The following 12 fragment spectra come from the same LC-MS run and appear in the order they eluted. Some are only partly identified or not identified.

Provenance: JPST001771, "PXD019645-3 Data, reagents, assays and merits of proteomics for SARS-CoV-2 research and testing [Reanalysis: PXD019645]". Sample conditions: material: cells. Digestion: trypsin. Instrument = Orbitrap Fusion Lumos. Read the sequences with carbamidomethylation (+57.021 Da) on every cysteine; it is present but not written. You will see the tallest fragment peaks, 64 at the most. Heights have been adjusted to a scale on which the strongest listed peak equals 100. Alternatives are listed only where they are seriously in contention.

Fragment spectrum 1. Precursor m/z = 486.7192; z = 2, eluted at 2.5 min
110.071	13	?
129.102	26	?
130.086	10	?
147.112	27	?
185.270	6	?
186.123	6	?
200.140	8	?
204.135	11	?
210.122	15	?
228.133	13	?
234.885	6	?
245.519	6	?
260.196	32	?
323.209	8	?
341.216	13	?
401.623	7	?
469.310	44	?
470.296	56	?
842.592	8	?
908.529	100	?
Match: unknown

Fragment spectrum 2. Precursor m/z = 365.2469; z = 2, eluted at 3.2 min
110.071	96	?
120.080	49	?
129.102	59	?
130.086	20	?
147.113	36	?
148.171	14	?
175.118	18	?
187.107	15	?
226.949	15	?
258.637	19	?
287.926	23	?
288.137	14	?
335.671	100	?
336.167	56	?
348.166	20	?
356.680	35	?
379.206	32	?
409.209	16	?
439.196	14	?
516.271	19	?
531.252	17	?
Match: none found

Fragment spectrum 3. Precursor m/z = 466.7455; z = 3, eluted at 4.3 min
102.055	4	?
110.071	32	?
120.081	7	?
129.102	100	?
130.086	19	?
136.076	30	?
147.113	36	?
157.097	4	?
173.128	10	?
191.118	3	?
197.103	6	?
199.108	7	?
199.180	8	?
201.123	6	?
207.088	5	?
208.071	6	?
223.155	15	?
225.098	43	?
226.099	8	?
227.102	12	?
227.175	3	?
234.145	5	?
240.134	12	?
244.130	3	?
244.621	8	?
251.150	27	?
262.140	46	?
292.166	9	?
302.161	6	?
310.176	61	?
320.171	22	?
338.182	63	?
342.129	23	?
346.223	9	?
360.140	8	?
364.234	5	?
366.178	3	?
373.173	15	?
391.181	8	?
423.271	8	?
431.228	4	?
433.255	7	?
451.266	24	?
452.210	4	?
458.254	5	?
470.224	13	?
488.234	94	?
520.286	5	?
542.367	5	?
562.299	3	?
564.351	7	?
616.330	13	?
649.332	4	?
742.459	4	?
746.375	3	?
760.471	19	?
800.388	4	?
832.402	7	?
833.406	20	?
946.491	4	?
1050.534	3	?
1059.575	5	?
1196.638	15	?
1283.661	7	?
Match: no confident match

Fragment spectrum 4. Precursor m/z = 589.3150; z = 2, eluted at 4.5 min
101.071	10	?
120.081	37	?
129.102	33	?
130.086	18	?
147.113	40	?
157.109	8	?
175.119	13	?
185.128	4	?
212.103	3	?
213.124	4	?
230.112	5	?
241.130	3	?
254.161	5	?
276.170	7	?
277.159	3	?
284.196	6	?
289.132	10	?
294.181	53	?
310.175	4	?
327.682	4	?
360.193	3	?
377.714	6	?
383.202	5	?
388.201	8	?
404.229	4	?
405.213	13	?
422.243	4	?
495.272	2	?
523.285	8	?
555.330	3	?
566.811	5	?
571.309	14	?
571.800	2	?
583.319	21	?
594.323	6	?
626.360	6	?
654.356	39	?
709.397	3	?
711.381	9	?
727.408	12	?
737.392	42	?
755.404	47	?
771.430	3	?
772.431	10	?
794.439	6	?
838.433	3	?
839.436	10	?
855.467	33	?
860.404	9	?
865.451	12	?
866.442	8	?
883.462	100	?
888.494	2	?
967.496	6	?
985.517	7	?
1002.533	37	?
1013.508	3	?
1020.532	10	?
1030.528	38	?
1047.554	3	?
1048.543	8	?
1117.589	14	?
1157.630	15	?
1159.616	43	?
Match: unidentified

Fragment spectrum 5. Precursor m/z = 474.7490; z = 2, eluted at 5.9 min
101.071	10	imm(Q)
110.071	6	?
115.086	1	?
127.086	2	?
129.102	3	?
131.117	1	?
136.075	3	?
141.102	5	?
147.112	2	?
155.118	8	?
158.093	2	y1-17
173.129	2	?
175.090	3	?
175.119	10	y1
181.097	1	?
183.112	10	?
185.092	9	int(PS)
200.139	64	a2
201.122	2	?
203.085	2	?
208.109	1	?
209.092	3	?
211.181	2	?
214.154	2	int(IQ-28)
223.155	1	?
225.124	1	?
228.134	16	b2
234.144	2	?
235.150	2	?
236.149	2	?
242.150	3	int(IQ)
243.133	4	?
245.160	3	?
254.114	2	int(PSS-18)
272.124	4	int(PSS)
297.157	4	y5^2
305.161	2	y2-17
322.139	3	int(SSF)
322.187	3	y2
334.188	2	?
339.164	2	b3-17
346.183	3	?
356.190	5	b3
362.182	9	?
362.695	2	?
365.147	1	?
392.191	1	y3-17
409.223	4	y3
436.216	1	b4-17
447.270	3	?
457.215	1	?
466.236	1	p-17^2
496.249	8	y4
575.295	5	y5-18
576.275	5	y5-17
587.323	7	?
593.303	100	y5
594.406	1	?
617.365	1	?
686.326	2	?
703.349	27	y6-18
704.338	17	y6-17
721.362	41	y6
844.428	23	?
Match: NIQPSSFR
Estimated confidence: 95%
Calculated mass: 947.4825 Da
Cleavages seen: 6 of 7

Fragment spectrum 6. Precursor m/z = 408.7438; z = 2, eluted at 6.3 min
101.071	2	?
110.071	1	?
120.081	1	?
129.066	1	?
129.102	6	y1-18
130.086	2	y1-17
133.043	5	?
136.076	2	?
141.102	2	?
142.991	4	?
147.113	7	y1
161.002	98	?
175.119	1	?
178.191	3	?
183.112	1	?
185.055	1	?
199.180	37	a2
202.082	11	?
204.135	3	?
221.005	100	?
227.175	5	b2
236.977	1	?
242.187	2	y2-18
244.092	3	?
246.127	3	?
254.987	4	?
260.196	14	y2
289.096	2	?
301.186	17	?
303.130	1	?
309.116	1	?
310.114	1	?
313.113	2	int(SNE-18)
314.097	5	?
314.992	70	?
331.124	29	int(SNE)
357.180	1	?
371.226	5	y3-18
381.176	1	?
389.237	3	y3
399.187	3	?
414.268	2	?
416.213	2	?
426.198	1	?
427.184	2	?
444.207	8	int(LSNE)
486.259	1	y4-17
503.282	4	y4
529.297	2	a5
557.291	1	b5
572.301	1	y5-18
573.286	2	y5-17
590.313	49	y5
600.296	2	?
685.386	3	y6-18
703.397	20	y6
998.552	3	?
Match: LLSNELK
Estimated confidence: 99%
Calculated mass: 815.4753 Da
Cleavages seen: 6 of 6

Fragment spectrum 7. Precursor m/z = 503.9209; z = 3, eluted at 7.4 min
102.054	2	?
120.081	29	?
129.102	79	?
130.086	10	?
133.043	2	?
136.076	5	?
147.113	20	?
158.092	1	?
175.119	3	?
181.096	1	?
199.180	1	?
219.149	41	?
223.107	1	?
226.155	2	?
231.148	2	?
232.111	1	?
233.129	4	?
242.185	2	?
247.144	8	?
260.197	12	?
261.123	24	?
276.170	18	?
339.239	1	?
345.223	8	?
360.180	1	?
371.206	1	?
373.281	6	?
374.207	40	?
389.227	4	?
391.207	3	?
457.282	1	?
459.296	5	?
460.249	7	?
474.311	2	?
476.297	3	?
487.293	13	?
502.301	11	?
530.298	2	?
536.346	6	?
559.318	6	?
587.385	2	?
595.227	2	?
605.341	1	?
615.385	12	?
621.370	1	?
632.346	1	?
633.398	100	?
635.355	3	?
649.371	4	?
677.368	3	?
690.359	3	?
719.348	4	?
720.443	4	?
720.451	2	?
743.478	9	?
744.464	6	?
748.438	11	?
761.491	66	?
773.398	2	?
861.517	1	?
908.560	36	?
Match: unidentified

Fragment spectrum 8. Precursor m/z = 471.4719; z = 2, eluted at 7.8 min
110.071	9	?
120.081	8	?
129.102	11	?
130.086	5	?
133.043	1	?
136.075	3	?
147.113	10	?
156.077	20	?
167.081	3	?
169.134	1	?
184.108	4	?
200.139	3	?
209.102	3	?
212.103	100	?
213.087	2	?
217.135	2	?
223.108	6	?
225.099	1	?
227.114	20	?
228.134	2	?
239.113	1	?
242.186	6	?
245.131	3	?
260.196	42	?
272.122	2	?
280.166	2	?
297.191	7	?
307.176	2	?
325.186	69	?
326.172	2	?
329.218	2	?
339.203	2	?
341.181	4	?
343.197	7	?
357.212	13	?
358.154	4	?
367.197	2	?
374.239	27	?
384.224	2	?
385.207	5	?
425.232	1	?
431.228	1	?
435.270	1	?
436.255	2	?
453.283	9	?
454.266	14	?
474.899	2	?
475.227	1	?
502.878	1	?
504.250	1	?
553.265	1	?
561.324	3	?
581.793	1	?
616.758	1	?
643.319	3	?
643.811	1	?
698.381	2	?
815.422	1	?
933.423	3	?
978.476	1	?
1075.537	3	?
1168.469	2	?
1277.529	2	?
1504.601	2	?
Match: unknown

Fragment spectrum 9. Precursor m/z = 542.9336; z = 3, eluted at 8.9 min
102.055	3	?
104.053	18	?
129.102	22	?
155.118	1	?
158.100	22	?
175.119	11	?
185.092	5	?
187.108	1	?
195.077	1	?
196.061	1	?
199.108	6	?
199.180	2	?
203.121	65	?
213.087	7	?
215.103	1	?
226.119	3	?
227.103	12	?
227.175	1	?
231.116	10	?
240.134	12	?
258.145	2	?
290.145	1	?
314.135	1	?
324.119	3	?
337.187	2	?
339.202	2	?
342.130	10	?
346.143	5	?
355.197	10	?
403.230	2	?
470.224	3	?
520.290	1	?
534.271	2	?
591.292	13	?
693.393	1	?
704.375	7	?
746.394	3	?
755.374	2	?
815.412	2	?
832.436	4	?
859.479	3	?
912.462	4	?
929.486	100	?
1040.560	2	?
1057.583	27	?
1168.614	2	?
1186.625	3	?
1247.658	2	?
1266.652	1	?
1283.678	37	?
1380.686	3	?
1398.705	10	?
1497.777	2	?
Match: no peptide assigned

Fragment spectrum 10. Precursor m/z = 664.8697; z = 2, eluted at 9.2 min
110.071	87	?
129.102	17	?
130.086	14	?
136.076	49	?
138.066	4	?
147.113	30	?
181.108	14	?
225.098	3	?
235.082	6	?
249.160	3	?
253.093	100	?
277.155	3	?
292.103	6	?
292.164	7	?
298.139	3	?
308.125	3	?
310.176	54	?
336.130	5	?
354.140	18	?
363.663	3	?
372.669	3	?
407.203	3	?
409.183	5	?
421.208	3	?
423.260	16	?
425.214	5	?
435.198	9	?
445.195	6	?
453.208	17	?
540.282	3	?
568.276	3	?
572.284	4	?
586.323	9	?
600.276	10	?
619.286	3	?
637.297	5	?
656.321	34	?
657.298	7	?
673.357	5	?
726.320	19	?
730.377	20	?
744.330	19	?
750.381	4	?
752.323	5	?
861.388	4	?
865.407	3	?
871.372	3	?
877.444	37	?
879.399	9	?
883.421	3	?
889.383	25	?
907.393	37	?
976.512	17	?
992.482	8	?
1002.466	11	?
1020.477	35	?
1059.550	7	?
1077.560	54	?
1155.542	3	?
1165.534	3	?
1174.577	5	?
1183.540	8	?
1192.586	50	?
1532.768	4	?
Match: not identified

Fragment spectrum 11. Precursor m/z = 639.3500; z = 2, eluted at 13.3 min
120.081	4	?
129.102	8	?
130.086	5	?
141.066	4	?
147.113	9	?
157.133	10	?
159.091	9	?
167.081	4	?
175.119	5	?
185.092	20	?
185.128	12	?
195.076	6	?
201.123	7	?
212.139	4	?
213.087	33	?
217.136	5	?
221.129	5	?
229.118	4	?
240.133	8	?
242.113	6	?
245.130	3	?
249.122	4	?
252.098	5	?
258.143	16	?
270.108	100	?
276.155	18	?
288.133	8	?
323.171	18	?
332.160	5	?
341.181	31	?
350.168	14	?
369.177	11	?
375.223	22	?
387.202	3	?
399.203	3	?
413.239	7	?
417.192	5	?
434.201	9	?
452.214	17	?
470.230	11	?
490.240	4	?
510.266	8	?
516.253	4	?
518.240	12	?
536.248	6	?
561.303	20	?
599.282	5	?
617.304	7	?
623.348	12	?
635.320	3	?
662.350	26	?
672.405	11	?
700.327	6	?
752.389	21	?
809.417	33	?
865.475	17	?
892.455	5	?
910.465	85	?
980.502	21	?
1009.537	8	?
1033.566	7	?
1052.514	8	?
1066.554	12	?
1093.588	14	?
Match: no reliable match

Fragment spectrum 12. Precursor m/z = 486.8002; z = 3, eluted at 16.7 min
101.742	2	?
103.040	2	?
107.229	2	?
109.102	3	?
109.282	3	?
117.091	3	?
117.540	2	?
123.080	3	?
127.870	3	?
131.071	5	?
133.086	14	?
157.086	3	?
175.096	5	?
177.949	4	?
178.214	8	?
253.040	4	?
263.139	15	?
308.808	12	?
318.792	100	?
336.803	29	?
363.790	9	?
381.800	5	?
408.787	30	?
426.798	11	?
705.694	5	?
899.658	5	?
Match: unknown